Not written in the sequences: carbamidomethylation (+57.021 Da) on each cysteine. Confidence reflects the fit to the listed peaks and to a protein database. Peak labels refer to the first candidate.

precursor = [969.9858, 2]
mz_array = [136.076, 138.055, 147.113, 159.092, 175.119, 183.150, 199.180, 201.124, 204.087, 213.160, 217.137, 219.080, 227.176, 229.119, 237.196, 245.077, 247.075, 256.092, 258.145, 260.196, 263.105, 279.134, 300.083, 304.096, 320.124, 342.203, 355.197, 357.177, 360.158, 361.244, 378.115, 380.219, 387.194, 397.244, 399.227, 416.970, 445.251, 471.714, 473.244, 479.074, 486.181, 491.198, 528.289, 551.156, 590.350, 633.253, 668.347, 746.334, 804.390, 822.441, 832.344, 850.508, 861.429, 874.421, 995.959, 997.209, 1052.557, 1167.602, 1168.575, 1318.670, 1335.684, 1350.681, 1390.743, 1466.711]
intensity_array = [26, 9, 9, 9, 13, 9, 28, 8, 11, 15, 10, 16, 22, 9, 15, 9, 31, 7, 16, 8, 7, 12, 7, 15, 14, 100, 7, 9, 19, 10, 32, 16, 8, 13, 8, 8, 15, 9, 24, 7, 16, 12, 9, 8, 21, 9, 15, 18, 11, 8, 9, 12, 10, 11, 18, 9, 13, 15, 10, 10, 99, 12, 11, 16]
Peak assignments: 342.203 [b3], 1335.684 [y12], 378.115 [internal DMM], 199.180 [a2], 473.244 [b4], 227.176 [b2], 590.350 [y5], 360.158 [internal IDM], 1466.711 [y13], 486.181 [internal PADSD], 445.251 [a4], 1167.602 [y10], 668.347 [y12^2], 1052.557 [y9], 491.198 [internal IDMM], 850.508 [y7], 1318.670 [y12-17], 361.244 [y3], 147.113 [y1], 633.253 [internal PADSDF]
Shortlist:
  LIDMMPADSDFITQLTK [almost certain, 99%]
Calculated mass: 1937.9478 Da
Intensity explained: 50%

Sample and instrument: The proteins had been digested by trypsin. Peptides were fragmented with HCD.